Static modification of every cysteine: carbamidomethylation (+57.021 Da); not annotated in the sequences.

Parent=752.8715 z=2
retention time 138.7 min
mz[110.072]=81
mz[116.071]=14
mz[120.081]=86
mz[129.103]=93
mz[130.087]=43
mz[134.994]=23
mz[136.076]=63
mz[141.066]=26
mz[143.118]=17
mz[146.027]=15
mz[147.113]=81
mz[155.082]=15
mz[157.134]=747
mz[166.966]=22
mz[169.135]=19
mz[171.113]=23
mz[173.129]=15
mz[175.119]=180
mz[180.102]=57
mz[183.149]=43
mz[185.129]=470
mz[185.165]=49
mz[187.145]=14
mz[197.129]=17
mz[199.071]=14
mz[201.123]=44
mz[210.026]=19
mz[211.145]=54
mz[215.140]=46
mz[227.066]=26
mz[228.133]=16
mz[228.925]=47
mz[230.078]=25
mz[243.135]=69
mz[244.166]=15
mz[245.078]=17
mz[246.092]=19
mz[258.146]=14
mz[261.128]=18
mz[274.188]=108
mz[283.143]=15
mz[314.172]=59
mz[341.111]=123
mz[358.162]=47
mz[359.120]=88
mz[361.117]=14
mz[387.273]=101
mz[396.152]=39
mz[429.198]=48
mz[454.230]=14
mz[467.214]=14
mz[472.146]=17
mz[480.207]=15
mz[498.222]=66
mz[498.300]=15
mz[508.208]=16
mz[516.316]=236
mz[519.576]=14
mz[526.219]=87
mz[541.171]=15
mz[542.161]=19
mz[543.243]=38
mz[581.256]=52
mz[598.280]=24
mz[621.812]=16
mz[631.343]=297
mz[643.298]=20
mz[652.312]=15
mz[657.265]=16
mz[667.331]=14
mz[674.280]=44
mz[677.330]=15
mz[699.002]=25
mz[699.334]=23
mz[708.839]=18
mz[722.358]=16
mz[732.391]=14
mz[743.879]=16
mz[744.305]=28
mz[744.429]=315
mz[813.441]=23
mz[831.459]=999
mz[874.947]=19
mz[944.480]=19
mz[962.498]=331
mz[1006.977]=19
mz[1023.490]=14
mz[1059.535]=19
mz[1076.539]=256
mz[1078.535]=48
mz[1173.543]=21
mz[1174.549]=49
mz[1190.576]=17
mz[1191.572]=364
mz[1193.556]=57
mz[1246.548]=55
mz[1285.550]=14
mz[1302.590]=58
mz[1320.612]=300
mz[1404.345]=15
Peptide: ALEN[Deamidated]NMSLDEIVR (99%)
Elemental formula: C62H105N17O24S; Explained intensity: 75%; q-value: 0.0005; Protein match: Carbamoyl-phosphate synthase [ammonia], mitochondrial (Cps1, Q8C196); Protein positions: 857-869; Organism: Mus musculus; Order not shown by the fragments: A1-L2
Fragment annotation: a2 (157.134), int(SL-CO) (173.129), y1 (175.119), b2 (185.129), int(SL) (201.123), int(LE-CO) (215.140), int(EN[Deamidated]-H2O) (227.066), int(N[Deamidated]N) (230.078), int(LE) (243.135), int(EN[Deamidated]) (245.078), int(NM) (246.092), y2 (274.188), b3 (314.172), int(EN[Deamidated]N-H2O) (341.111), int(LEN[Deamidated]) (358.162), int(EN[Deamidated]N) (359.120), int(N[Deamidated]NM) (361.117), y3 (387.273), b4 (429.198), y4-H2O (498.300), y4 (516.316), b5-NH3 (526.219), b5 (543.243), y5 (631.343), b6 (674.280), y12-NH3²⁺ (708.839), y6 (744.429), y7-H2O (813.441), y7 (831.459), y8-H2O (944.480), y8 (962.498), y9 (1076.539), y10-NH3 (1174.549), y10 (1191.572), y11 (1320.612)

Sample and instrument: The sample is from Mus musculus. The study asks how the mRNA-binding protein CLUH organises mitochondrial metabolism in liver cells in response to nutrients. Label-free proteomics compared primary hepatocytes from liver-specific Cluh knockout mice and wild-type littermates, under basal glucose-rich medium and after 2 h of HBSS starvation. Conditions of this sample: material: primary hepatocytes; genotype: liver-specific Cluh knockout. Proteins were cut into peptides with trypsin. Fragment spectra were generated by HCD and measured on Q Exactive.